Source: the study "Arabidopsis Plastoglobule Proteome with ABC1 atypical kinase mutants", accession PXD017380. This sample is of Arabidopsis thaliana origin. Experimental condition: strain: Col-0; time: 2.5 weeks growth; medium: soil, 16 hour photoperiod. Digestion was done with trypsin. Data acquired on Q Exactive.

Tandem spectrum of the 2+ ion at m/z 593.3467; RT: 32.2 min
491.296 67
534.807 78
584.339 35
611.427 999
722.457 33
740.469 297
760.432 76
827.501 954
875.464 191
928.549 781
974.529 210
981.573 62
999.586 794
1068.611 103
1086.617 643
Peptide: VSATSEPLLLR (confidence 99%)
Elemental formula: C52H92N14O17; Precursor mass error: +2.0 ppm; Bonds covered: 6 of 10; Order not shown by the fragments: P7-R11
What each peak is: 611.427 (y(5)); 740.469 (y(6)); 827.501 (y(7)); 928.549 (y(8)); 999.586 (y(9)); 1086.617 (y(10)); 722.457 (y(6)-H2O); 981.573 (y(9)-H2O); 491.296 (y(9)-H2O++); 1068.611 (y(10)-H2O); 534.807 (y(10)-H2O++); 584.339 (prec-H2O++)